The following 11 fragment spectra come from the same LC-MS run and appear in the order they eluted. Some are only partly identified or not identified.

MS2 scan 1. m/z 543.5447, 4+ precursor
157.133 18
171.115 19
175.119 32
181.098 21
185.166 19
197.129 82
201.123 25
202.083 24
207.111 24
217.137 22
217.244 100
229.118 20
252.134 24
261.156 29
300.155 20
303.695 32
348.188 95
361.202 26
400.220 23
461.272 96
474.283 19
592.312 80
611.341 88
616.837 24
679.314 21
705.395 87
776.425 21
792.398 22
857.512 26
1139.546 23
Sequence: KKYTQSNIPTAYALMLSNK, 90%
Theoretical neutral mass: 2170.1456 Da; Precursor error: +1.9 ppm
Fragment ions: 261.156 y2, 348.188 y3, 461.272 y4, 592.312 y5, 616.837 b11²⁺, 705.395 y6

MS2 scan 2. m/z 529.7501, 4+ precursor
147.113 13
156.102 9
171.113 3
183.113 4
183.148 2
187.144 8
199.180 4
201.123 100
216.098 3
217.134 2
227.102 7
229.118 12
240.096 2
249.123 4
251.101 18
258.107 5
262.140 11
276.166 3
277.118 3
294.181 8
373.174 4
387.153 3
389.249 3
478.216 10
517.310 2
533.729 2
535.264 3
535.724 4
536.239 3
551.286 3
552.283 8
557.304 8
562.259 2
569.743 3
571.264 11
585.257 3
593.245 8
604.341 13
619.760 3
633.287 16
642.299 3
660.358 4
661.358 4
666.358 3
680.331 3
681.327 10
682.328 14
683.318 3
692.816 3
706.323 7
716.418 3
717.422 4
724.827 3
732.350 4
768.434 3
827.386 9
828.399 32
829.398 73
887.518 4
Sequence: RMILM(ox)FDM(ox)PTDTAEERK, 25%; else RM(ox)ILMFDM(ox)PTDTAEERK, 15%; else something else, 60%
Positional isomers that this scan does not fully resolve.
Fragment ions (first sequence): 147.113 y1, 201.123 b3²⁺, 661.358 b5
Apparently also in the isolation window: GRELTPIKEQEIISQLTR (4+, m/z 528.55): 276.166 y2, 389.249 y3, 517.310 y4, 557.304 b5, 604.341 y5, 717.422 y6

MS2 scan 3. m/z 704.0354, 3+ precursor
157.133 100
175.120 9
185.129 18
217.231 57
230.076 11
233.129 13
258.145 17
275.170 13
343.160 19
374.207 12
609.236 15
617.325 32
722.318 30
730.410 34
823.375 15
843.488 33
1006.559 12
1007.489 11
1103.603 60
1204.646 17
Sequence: AIDNNQHITPYLLNDIQK, 90%
Theoretical neutral mass: 2109.0855 Da; Precursor error: -0.5 ppm
Fragment ions: 157.133 a2, 185.129 b2, 230.076 internal-DN, 258.145 y2-NH3, 275.170 y2, 343.160 internal-IDN, 374.207 internal-PYL, 617.325 y5, 730.410 y6, 843.488 y7, 1006.559 y8, 1007.489 b9, 1103.603 y9, 1204.646 y10

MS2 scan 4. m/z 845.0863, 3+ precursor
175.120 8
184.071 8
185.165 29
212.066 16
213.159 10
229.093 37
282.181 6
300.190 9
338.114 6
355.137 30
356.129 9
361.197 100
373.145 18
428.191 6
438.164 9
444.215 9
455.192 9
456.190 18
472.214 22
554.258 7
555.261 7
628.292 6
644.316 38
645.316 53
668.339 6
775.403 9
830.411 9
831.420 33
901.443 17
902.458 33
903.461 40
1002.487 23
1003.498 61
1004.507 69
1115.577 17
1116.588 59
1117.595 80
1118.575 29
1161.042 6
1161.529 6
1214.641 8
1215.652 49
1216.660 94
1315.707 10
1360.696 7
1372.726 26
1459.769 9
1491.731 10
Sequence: IVSIEDDNGVMQDTIKLSNNAEK, 60%; else something else, 40%
Fragment ions: 185.165 a2, 213.159 b2, 282.181 b3-H2O, 300.190 b3, 1117.595 y10, 1161.042 y21²⁺, 1214.641 y11-H2O, 1360.696 y12, 1491.731 y13

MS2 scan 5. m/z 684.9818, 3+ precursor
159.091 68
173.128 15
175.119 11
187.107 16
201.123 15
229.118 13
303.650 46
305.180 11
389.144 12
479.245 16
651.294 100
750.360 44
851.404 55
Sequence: SDWTQADVDALTVGDSSTGK, 90%
Theoretical neutral mass: 2051.9284 Da; Precursor error: -2.3 ppm
Fragment ions: 159.091 imm(W), 173.128 internal-TV-CO, 187.107 y2-NH3, 201.123 internal-TV, 305.180 y3, 389.144 b3, 479.245 y5, 651.294 y7, 750.360 y8, 851.404 y9

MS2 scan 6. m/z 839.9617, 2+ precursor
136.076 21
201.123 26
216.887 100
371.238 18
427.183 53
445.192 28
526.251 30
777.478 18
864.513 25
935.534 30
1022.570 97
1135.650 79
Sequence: DIDTVISASIVGHPVR, 90%
Theoretical neutral mass: 1677.9050 Da; Precursor error: +2.3 ppm
Fragment ions: 201.123 a2, 371.238 y3, 427.183 b4-H2O, 445.192 b4, 526.251 b5-H2O, 777.478 y7, 864.513 y8, 935.534 y9, 1022.570 y10, 1135.650 y11

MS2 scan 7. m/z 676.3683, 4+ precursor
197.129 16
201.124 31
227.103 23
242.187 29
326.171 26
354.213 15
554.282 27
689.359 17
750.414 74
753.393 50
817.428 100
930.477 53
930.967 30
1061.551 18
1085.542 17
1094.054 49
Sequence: LKVFVGSEHTHAAQQPEVLDITGLI, 90%
Theoretical neutral mass: 2701.4439 Da; Precursor error: +0.1 ppm
Fragment ions: 227.103 internal-PE, 242.187 b2, 326.171 internal-PEV, 554.282 internal-PEVLD, 689.359 b13²⁺, 753.393 b14²⁺, 817.428 b15²⁺, 930.477 b17²⁺, 1085.542 b20-NH3²⁺, 1094.054 b20²⁺

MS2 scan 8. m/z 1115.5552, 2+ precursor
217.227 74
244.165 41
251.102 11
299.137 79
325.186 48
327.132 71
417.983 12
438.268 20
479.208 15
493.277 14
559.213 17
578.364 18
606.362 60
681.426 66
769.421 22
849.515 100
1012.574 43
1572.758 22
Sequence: YYYSIDGENIYPAPNLLPK, 90%
Theoretical neutral mass: 2229.0994 Da; Precursor error: -1.6 ppm
Fragment ions: 244.165 y2, 251.102 internal-YS, 299.137 a2, 325.186 internal-PNL, 327.132 b2, 438.268 internal-PNLL, 479.208 internal-YSID, 493.277 internal-PAPNL, 559.213 b4-H2O, 606.362 internal-PAPNLL, 681.426 y6, 849.515 y8, 1012.574 y9

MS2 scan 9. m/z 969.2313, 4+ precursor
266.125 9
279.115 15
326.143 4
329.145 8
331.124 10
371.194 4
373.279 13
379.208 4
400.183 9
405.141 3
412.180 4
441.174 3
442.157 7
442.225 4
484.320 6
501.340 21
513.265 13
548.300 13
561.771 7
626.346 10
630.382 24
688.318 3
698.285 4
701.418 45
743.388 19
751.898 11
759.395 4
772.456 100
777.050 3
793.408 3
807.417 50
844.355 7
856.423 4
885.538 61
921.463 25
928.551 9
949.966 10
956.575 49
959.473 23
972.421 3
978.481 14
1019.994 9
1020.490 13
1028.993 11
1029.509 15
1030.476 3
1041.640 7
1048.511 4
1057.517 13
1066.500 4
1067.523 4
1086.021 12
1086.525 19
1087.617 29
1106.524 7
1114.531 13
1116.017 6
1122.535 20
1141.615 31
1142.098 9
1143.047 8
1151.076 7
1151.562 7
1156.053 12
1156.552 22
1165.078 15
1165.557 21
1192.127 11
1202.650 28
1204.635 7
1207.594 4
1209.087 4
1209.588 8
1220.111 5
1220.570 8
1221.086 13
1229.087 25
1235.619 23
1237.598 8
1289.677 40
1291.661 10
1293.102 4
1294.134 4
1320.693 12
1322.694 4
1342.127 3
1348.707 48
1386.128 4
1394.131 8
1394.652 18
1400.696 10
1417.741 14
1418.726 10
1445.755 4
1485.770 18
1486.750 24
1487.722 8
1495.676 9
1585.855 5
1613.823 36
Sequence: RFMLPNAEYLIHQPMGGTGGGTQQSDMAIAAEQLLK, 99%
Theoretical neutral mass: 3872.9012 Da; Precursor error: -1.3 ppm
Fragment ions: 266.125 internal-HQ, 279.115 internal-FM, 329.145 internal-AEQ, 331.124 internal-QSD, 371.194 b6-H2O²⁺, 373.279 y3, 379.208 internal-IHQ, 400.183 internal-AAEQ, 405.141 internal-SDMA, 412.180 internal-PNAE, 442.225 internal-AEQL, 484.320 y4-NH3, 501.340 y4, 548.300 b4, 561.771 b9²⁺, 630.382 y5, 701.418 y6, 743.388 b12²⁺, 759.395 b6, 772.456 y7, 777.050 b22³⁺, 807.417 b13²⁺, 885.538 y8, 921.463 b15²⁺, 949.966 b16²⁺, 956.575 y9, 959.473 b8, 978.481 b17²⁺, 1019.994 b18-H2O²⁺, 1020.490 b18-NH3²⁺, 1028.993 b18²⁺, 1048.511 b19-H2O²⁺, 1057.517 b19²⁺, 1086.021 b20²⁺, 1086.525 b20²⁺ iso1, 1087.617 y10, 1114.531 b21²⁺, 1122.535 b9, 1156.053 b22-H2O²⁺, 1156.552 b22-NH3²⁺, 1165.078 b22²⁺, 1202.650 y11, 1220.570 b23-NH3²⁺, 1229.087 b23²⁺, 1235.619 b10, 1289.677 y12, 1293.102 b24²⁺, 1348.707 b11, 1394.131 b26²⁺, 1400.696 y13-NH3, 1417.741 y13, 1485.770 b12, 1613.823 b13

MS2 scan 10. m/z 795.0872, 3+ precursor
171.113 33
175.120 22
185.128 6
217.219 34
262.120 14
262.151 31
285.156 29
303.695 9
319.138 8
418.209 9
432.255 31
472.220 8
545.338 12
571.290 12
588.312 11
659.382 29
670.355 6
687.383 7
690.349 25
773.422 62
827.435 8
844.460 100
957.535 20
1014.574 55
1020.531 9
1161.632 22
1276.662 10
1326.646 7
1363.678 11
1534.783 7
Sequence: AVNFGVVYGISDFGLANNLGISR, 99%
Theoretical neutral mass: 2382.2332 Da; Precursor error: +2.8 ppm
Fragment ions: 171.113 b2, 175.120 y1, 185.128 internal-LA, 262.120 internal-NF, 262.151 y2, 285.156 b3, 319.138 internal-NFG, 418.209 internal-VNFG, 432.255 y4, 472.220 b5-NH3, 545.338 y5, 571.290 b6-NH3, 588.312 b6, 659.382 y6, 670.355 b7-NH3, 687.383 b7, 773.422 y7, 827.435 y8-NH3, 844.460 y8, 957.535 y9, 1014.574 y10, 1020.531 b10, 1161.632 y11, 1276.662 y12, 1363.678 y13

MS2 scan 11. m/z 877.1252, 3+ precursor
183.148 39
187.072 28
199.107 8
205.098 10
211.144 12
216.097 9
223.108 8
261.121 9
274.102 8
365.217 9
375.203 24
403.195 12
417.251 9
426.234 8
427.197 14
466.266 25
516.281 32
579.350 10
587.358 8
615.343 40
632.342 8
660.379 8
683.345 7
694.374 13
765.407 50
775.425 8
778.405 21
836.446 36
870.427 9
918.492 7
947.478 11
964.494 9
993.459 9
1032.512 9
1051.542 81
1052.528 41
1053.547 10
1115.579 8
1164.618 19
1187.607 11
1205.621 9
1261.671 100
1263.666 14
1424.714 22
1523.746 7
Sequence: GFGESIPTGFLVYPISQAADITAFK, 99%
Theoretical neutral mass: 2628.3476 Da; Precursor error: +2.4 ppm
Fragment ions: 183.148 internal-IP-CO, 187.072 internal-GE, 199.107 internal-PT, 205.098 b2, 211.144 internal-IP, 216.097 internal-SQ, 261.121 internal-YP, 274.102 internal-GES, 365.217 y3, 403.195 internal-PTGF, 426.234 internal-PISQ, 466.266 y4, 516.281 internal-PTGFL, 579.350 y5, 615.343 internal-PTGFLV, 694.374 y6, 765.407 y7, 836.446 y8, 947.478 y9-NH3, 964.494 y9, 993.459 b10, 1051.542 y10, 1164.618 y11, 1187.607 b12-H2O, 1205.621 b12, 1261.671 y12, 1424.714 y13

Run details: Organism of origin: Streptococcus mutans serotype C. Bligh and Dyer protein extraction, trypsin/Lys-C digestion, nanoLC on C18 with a 260 min gradient, Q Exactive HF Orbitrap, label-free, data-dependent acquisition. Recorded for this sample: material: cytoplasmic membrane; medium: Terleckyj defined medium; genotype: sfp deletion. The sample was digested using trypsin. The instrument was Q Exactive HF.